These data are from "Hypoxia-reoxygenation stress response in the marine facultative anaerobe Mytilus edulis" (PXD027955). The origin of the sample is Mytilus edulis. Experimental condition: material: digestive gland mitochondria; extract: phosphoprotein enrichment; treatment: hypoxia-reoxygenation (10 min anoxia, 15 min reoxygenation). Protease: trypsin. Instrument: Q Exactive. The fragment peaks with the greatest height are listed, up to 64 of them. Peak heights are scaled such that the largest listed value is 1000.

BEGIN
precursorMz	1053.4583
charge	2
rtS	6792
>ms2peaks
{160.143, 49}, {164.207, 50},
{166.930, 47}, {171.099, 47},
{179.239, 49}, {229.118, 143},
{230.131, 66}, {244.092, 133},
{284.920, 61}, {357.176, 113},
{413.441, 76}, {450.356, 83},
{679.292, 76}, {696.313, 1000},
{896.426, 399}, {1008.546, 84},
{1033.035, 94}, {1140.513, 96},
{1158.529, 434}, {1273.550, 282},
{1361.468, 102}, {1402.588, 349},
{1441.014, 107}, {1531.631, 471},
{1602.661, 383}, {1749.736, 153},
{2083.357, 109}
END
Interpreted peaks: 229.118 b2, 244.092 int DQ, 357.176 b3, 679.292 y5-NH3, 696.313 y5, 896.426 y7, 1140.513 y9-H2O, 1158.529 y9, 1273.550 y10, 1402.588 y11, 1531.631 y12, 1602.661 y13, 1749.736 y14
Putative IDs:
* LDQFAEEDFDSLPC(+57.02)YTR [confident]
Formula: C92H132N22O33S; Monoisotopic mass: 2104.9048 Da; Bonds covered: 9 of 16; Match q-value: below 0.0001; Protein: Sodium/glucose cotransporter 4 (MEDL_7989, A0A8S3QBX6); Location: 406-422; Taxon: Mytilus edulis; Order taken from the database: L1-D2, F9-D10, S11-L12, P13-R17